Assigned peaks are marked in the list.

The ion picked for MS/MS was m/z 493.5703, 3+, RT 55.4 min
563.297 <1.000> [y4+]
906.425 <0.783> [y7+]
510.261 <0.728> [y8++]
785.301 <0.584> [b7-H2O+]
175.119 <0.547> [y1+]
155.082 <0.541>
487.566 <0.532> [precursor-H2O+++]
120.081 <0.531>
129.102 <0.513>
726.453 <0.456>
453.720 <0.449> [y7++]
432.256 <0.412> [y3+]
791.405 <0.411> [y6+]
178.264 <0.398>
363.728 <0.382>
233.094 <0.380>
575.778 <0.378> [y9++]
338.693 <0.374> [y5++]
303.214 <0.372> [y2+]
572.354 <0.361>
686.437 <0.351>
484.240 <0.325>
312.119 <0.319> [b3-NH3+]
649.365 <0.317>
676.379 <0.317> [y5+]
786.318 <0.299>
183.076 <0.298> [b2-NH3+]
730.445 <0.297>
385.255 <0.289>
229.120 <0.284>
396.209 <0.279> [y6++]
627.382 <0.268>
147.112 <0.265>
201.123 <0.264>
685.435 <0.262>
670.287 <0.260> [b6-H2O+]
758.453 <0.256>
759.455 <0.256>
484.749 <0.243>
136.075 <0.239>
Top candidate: QAEMLDDLMEKR (very high, 99%)
Calculated mass: 1477.6905 Da
Mass error: -1.0 ppm
Matched intensity: 51%
Cleavages seen: 9 of 11
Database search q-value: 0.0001
Source protein: Adenylate kinase 2, mitochondrial (Ak2, Q9WTP6)
Protein positions: 107-118
Taxon: Mus musculus
Order not fixed by the main ion series: Q1-E3

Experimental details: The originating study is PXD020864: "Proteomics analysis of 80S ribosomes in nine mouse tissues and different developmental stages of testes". Sample species: Mus musculus. Sample details: material: liver; time: adult; extract: 80S ribosome (monosome) proteins. Digestion was done with trypsin. Precursors were fragmented using HCD; instrument: Orbitrap Fusion Lumos.